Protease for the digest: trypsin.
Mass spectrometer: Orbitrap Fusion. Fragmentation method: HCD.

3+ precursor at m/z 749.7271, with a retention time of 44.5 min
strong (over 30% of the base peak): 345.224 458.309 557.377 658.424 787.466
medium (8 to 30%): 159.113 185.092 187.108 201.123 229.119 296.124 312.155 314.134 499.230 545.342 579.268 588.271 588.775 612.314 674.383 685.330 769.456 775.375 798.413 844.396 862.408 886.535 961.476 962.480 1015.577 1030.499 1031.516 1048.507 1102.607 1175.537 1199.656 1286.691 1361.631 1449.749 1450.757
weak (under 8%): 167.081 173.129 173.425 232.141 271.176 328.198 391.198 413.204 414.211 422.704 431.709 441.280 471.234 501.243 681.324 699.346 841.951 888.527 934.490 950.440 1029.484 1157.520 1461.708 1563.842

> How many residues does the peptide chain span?
A total of 20 residues.

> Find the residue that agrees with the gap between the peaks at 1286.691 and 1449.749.
The separation is 163.058, consistent with tyrosine (Y) at residue mass 163.063.

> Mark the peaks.
- 159.113: a2
- 167.081: internal-SP-H2O
- 173.129: internal-IS-CO
- 185.092: internal-SP
- 187.108: b2
- 201.123: internal-IS
- 229.119: internal-EV
- 271.176: y2-NH3
- 296.124: internal-PSE-H2O
- 314.134: internal-PSE
- 413.204: internal-PSEV
- 414.211: internal-YHL
- 499.230: internal-PTYH
- 501.243: internal-HLYS
- 612.314: internal-PTYHL
- 658.424: y6
- 681.324: b12^2+
- 685.330: b6
- 769.456: y7-H2O
- 775.375: internal-PTYHLY
- 787.466: y7
- 798.413: b7
- 886.535: y8
- 961.476: b8
- 962.480: b8 isotope
- 1015.577: y9
- 1030.499: b9-H2O
- 1048.507: b9
- 1102.607: y10
- 1199.656: y11
- 1286.691: y12
- 1361.631: b12
- 1449.749: y13
- 1450.757: y13 isotope

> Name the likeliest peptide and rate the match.
VSPTYHLYSPSEVEAVISRL
Confidence: 99%

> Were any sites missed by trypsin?
The sequence shows 1: after R19.